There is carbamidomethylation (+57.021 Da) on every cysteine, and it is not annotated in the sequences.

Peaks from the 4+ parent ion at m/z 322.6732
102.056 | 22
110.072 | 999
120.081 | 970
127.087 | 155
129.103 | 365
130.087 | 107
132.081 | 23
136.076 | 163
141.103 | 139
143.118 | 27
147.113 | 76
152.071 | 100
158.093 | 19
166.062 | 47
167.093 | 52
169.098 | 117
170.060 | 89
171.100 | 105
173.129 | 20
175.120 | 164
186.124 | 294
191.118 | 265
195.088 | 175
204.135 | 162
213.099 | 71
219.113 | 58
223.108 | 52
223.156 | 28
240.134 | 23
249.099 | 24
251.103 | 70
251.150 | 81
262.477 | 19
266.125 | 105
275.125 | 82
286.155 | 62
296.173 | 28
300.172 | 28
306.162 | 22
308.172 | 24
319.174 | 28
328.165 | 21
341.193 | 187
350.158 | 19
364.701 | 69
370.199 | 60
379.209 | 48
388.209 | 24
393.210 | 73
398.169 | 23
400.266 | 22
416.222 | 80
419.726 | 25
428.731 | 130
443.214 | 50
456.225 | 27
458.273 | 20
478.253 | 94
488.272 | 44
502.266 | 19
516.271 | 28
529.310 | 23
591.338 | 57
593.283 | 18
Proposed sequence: NVAFAGHLHHGK, 0.99
Chemical formula: C58H86N20O14 | Calculated mass: 1286.6632 Da | Precursor error: +0.4 ppm | Source protein: U5 small nuclear ribonucleoprotein component (NCU02572, Q7SHP3) | Location: 135-146
Fragment assignments:
y1: 147.113
y2: 204.135
y3: 341.193
y3 2+: 171.100
y4: 478.253
y5: 591.338
y5 2+: 296.173
y6 2+: 364.701
y7 2+: 393.210
y7 3+: 262.477
y8 2+: 428.731
y8 3+: 286.155
y9 2+: 502.266
y1-H2O: 129.103
y1-NH3: 130.087
a2: 186.124
int(GH-CO): 167.093
int(AF-CO): 191.118
int(GH): 195.088
int(AF): 219.113
int(HL-CO): 223.156
int(HL): 251.150
int(AGH): 266.125
int(HH): 275.125
int(GHL): 308.172
int(AGHL): 379.209
int(HLH): 388.209
Imm-H: 110.072
Imm-F: 120.081

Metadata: The sample was obtained from Neurospora crassa. Protease: trypsin. Data were collected on Q Exactive.